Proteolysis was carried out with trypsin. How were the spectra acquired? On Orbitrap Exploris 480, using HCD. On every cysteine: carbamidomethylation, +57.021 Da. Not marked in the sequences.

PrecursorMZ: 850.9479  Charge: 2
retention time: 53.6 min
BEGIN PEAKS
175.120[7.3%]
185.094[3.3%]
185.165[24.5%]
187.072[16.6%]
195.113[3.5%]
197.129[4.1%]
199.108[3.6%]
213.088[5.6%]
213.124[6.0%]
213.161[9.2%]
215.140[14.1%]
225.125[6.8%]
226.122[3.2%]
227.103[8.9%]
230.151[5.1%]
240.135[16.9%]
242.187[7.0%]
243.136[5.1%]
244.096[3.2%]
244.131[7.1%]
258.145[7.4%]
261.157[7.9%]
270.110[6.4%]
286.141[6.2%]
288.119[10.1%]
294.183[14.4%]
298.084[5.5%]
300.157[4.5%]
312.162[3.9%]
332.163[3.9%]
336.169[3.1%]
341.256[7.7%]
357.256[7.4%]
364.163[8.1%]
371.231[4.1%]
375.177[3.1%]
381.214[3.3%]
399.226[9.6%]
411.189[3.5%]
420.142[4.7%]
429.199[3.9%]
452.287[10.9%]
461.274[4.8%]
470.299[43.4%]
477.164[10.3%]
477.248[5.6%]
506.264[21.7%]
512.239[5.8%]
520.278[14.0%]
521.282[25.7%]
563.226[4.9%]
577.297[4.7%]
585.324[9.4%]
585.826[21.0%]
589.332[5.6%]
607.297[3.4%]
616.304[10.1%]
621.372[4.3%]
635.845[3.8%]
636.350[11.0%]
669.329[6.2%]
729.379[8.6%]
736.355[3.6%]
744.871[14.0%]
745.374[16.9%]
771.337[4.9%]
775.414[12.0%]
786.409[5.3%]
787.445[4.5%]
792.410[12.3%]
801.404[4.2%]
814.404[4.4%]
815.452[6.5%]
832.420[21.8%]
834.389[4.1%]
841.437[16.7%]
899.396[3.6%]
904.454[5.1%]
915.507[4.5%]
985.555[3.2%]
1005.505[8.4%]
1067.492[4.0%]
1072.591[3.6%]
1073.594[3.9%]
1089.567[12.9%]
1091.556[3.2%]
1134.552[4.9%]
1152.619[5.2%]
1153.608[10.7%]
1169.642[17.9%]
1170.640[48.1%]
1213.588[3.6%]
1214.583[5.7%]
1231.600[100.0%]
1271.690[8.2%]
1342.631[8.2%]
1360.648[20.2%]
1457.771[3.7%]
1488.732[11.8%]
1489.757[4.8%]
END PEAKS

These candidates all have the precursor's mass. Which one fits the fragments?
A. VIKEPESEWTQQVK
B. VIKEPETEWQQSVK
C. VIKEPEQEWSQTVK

B, VIKEPETEWQQSVK. Matches (b and y ions) = 11 for A, 15 for B and 12 for C.

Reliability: secure
Labelled peaks: 185.165 -> a2, 213.161 -> b2, 341.256 -> b3, 371.231 -> internal IKE, 399.226 -> b7^2, 452.287 -> b4-18, 461.274 -> y4, 470.299 -> b4, 589.332 -> y5, 607.297 -> y10-18^2, 616.304 -> y10^2, 736.355 -> y12-17^2, 744.871 -> y12^2, 745.374 -> y12^2 M+1, 771.337 -> internal PETEWQ, 775.414 -> y6, 792.410 -> y13-18^2, 904.454 -> y7, 1005.505 -> y8, 1134.552 -> y9, 1213.588 -> y10-18, 1214.583 -> y10-17, 1231.600 -> y10, 1342.631 -> y11-18, 1360.648 -> y11, 1488.732 -> y12